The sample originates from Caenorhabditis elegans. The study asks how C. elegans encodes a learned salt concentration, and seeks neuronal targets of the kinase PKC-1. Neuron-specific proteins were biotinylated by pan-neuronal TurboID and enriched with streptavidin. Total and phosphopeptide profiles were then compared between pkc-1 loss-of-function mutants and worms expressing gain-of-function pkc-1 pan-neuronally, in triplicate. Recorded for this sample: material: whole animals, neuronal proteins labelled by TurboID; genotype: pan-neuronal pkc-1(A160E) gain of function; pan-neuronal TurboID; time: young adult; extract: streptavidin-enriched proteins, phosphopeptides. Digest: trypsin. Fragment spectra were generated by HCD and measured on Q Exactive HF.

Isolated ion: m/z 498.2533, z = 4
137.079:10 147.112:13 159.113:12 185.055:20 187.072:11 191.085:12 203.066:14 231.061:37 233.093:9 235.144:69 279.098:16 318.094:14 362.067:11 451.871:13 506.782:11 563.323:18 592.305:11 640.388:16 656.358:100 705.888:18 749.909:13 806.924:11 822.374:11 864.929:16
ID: VYDDSVGEIKEDHLSRK 90%
PTMs: none
Monoisotopic mass: 1988.9803 Da
Mass error: +1.9 ppm
Share of listed intensity explained: 76%
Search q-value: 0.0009
From protein: Acetyl-CoA carboxylase (pod-2, H2L0M0)
Protein positions: 959-975
Organism: Caenorhabditis elegans
Order not fixed by the main ion series: V1-D3, D4-S5, G7-E8, K10-D12, H13-R16
Assignments:
m/z 147.112: y1
m/z 640.388: y5
m/z 506.782: y8^2+
m/z 563.323: y9^2+
m/z 656.358: y11^2+
m/z 705.888: y12^2+
m/z 806.924: y14^2+
m/z 235.144: a2
m/z 185.055: int DS-H2O
m/z 187.072: int GE
m/z 203.066: int DS
m/z 231.061: int DD
m/z 279.098: int YD
m/z 318.094: int DDS